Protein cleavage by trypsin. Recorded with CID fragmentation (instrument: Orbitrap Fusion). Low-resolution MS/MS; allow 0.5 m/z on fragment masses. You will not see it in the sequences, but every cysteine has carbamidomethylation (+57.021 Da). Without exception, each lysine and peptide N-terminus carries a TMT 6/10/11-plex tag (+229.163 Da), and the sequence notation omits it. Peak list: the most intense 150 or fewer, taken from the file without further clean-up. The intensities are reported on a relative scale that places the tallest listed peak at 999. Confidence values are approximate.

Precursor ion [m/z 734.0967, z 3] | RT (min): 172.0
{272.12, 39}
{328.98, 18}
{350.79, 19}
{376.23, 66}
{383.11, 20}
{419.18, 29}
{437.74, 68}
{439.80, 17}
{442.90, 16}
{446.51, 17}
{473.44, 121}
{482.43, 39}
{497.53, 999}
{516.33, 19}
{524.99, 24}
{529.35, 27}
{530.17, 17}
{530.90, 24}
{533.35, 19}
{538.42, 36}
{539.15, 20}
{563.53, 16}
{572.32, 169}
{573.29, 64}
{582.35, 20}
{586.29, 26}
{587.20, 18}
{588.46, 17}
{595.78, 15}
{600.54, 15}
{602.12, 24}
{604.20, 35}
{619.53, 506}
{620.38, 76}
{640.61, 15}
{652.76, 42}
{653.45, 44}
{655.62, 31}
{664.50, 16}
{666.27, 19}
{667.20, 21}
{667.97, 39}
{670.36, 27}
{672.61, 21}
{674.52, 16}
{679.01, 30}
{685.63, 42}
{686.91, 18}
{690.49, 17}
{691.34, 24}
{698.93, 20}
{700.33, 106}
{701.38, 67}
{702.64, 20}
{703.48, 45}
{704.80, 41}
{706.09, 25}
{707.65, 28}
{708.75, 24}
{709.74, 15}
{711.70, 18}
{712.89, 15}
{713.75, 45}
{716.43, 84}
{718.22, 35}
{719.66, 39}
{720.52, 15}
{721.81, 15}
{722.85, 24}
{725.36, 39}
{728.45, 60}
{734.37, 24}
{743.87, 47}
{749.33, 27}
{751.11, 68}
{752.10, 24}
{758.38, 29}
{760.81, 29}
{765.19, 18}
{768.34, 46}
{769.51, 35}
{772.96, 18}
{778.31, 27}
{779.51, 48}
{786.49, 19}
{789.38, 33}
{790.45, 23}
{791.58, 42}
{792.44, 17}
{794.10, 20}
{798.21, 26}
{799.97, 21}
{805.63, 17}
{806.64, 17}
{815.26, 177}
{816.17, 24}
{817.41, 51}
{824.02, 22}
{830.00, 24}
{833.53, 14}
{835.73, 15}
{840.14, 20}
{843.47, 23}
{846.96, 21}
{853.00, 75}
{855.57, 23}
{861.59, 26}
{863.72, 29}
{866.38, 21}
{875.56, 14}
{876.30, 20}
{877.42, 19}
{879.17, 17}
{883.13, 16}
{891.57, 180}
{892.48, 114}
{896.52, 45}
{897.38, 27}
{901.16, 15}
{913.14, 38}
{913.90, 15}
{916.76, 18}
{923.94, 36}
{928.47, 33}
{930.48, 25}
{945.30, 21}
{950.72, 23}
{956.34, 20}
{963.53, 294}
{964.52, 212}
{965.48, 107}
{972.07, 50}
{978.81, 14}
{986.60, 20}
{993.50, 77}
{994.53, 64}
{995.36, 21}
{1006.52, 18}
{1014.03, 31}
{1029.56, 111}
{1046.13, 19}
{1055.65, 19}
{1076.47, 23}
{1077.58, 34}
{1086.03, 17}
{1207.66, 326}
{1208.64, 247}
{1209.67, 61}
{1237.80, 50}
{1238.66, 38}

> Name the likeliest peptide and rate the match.
FTAELTAPFPPVGAPVK
Probability: 0.99

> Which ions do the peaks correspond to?
y1 = 376.23, y8^2+ = 497.53, y3 = 572.32, y3 iso1 = 573.29, y10^2+ = 619.53, y5 = 700.33, b14^2+ = 815.26, y7 = 896.52, y7 iso1 = 897.38, b7 = 963.53, b7 iso1 = 964.52, y8 = 993.50, b9 = 1207.66, b9 iso1 = 1208.64, y10 = 1237.80, y10 iso1 = 1238.66

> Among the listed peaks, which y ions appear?
y1, y3, y5, y7, y8 and y10.

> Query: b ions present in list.
b7, b9 and b14.